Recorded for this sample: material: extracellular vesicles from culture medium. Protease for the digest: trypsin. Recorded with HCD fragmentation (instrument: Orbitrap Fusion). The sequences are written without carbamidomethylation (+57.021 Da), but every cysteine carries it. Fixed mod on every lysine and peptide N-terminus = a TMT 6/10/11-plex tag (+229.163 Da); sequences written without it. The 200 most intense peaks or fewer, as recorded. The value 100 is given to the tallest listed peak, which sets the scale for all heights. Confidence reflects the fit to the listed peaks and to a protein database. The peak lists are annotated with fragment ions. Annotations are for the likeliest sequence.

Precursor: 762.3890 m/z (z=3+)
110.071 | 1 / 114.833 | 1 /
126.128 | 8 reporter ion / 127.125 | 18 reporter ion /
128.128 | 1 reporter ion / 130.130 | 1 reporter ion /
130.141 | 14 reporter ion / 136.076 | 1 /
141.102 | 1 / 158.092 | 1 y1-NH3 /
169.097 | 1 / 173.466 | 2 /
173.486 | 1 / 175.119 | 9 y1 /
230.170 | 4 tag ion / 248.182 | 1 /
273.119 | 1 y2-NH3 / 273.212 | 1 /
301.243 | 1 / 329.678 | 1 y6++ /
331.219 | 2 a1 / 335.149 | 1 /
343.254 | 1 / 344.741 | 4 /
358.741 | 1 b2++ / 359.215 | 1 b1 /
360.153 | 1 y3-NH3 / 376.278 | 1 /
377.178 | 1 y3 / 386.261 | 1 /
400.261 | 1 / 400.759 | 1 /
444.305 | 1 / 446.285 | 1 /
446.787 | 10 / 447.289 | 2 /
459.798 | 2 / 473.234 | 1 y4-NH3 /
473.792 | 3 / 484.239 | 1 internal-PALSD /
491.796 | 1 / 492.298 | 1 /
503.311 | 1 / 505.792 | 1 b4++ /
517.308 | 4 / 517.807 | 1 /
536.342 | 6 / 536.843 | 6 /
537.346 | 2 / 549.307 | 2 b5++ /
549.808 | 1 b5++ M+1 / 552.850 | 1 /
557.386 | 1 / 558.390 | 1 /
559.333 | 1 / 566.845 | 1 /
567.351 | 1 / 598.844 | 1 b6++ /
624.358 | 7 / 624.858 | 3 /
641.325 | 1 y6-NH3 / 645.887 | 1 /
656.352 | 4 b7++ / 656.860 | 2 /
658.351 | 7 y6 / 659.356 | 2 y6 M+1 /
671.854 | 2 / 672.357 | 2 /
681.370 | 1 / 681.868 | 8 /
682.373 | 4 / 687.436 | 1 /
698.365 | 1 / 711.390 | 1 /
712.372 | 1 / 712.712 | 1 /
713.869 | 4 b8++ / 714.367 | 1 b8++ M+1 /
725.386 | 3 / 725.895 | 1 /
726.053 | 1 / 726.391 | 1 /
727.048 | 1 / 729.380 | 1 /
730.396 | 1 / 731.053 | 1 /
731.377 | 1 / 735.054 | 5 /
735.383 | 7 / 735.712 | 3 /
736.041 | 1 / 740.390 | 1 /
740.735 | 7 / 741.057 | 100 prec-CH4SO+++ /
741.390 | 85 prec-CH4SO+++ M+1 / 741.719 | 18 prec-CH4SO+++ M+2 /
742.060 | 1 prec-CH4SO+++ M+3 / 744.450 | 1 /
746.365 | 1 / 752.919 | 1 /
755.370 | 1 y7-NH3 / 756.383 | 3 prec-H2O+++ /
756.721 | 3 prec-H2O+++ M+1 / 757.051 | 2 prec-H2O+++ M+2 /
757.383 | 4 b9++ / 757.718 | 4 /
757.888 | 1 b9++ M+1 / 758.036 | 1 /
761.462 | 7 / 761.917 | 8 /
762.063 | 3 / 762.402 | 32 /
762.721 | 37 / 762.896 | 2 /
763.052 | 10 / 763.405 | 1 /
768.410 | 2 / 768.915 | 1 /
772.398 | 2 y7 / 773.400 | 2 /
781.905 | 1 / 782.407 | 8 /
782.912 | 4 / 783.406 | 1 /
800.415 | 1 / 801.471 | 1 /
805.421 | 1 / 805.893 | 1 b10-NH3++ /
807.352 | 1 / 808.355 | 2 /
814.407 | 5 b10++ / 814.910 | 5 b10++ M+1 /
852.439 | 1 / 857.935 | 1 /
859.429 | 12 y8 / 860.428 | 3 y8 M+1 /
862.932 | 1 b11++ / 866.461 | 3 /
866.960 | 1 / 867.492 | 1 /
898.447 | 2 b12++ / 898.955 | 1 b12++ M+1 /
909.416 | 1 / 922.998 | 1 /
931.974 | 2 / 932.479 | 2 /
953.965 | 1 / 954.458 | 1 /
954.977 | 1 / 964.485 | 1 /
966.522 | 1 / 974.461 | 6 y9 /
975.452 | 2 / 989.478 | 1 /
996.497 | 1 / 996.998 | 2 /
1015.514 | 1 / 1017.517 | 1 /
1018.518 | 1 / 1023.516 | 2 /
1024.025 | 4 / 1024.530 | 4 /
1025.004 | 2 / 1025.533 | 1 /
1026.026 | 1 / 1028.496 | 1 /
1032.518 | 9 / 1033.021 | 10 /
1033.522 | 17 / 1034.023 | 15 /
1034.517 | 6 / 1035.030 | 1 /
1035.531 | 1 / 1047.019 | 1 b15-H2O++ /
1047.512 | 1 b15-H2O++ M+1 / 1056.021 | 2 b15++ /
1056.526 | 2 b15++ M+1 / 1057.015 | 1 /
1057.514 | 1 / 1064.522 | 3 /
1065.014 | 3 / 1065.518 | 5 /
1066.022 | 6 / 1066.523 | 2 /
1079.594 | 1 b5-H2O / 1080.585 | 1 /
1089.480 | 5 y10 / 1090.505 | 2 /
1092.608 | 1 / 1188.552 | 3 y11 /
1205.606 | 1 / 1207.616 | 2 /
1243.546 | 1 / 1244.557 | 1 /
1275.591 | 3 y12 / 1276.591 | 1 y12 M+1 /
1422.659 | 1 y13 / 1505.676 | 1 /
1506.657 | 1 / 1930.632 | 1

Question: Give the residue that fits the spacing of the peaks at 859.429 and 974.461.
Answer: The spacing comes out at 115.032. That corresponds to aspartate (D), residue mass 115.027.

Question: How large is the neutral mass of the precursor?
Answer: M = (m/z − 1.00728) × 3 = 2284.145 Da.

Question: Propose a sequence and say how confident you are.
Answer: EKM[Oxidation]FSVDDSNPALSDR
Estimated probability: 0.99
Competing matches: none close

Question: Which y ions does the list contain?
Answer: y1, y3, y6, y7, y8, y9, y10, y11, y12 and y13.